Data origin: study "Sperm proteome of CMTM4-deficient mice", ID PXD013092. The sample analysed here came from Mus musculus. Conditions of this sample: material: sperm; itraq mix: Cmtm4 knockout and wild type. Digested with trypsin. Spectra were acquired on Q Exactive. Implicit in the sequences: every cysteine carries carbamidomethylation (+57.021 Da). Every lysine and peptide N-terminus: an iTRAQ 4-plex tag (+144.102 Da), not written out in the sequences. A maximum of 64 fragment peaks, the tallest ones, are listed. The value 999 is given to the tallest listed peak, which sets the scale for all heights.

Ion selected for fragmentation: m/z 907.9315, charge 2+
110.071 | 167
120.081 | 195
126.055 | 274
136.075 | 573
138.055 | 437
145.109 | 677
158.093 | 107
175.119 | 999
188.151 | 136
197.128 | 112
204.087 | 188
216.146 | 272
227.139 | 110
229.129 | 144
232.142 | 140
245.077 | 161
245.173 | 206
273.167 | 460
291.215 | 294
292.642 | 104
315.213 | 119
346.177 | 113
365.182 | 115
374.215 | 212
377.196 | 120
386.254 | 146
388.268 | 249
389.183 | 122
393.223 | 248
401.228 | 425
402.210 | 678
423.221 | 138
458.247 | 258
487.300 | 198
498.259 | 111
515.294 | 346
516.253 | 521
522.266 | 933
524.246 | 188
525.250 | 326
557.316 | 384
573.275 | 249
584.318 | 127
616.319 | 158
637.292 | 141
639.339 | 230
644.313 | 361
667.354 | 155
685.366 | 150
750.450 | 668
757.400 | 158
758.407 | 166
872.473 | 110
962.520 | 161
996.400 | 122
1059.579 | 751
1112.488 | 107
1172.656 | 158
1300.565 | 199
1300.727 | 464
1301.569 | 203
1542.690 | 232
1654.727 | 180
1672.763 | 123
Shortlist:
1) QELSTVNMMDEFAR 0.99
Modifications: only the fixed ones | Molecular formula: C73[13C]3H123N20[15N]O26S2 | Mass error: +1.3 ppm | Intensity explained: 38% | Protein: Guided entry of tail-anchored proteins factor 1 (Get1, Q8K0D7) | Residues: 58-71 | Protein's organism: Mus musculus | Order not fixed by the main ion series: S4-T5, V6-M9, F12-A13
Peak labels:
y1 175.119
y3 393.223
y4 522.266
y5 637.292
y9 1112.488
y11 1300.565
y13 1542.690
b1 273.167
b2 402.210
b3 515.294
y1-NH3 158.093
y2-NH3 229.129
b4-H2O 584.318
b5-H2O 685.366
a1 245.173
a2 374.215
a3 487.300
F immonium 120.081
intact tag 145.109
y11 M+1 1301.569